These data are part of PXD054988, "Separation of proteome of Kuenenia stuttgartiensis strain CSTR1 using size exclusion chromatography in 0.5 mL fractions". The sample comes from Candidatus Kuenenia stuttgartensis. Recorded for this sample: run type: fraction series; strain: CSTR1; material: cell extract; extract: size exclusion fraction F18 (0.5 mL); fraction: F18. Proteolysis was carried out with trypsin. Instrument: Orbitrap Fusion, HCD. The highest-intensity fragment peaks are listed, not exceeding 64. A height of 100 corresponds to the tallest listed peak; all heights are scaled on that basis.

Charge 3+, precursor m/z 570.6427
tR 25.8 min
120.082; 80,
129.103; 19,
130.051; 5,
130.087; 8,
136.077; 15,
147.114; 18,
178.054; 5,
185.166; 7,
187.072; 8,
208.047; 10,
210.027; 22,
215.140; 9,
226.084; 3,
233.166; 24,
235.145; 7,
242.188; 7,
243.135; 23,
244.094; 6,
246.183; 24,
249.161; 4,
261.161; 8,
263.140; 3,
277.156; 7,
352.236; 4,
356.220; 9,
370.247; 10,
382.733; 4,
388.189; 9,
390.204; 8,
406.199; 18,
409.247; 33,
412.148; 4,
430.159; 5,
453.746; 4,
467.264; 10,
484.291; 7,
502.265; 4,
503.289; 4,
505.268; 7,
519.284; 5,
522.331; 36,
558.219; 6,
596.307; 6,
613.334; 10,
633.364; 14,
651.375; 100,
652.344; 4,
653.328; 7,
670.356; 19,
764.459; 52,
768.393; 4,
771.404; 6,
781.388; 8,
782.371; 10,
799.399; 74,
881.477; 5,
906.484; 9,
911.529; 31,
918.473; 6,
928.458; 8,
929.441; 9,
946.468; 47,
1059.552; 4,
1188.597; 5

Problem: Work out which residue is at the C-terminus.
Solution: Lysine, i.e. K.

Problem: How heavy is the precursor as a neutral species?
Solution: 1708.906 Da, which is the difference m/z − 1.00728 multiplied by 3.

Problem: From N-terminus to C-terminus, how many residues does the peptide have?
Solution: The peptide has 14 residues.

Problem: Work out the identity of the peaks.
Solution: 120.082 is imm(F); 129.103 is y1-H2O; 130.087 is y1-NH3; 136.077 is imm(Y); 147.114 is y1; 187.072 is int. EG; 215.140 is int. IE-CO; 226.084 is int. NE-H2O; 233.166 is int. FI-CO; 235.145 is int. YV-CO; 242.188 is b2; 243.135 is int. IE; 244.094 is int. NE; 246.183 is y2; 249.161 is int. IY-CO; 261.161 is int. FI; 263.140 is int. YV; 277.156 is int. IY; 352.236 is b3-H2O; 356.220 is int. IEI; 370.247 is b3; 382.733 is y6²⁺; 388.189 is int. EIY-H2O; 390.204 is int. EFI; 406.199 is int. EIY; 409.247 is y3; 430.159 is int. NEGE; 467.264 is b4-NH3; 484.291 is b4; 503.289 is int. FIEI; 505.268 is int. EIYV; 519.284 is int. IEIY; 522.331 is y4; 596.307 is b5-NH3; 613.334 is b5; 633.364 is y5-H2O; 651.375 is y5; 652.344 is b6-H2O; 653.328 is b6-NH3; 670.356 is b6; 764.459 is y6; 771.404 is a7; 781.388 is b7-H2O; 782.371 is b7-NH3; 799.399 is b7; 911.529 is y7; 918.473 is a8; 928.458 is b8-H2O; 929.441 is b8-NH3; 946.468 is b8; 1059.552 is b9; 1188.597 is b10

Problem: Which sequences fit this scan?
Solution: KLQNEGEFIEIYVK [confident, 99%]

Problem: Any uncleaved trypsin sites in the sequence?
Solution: 1 found, after K1.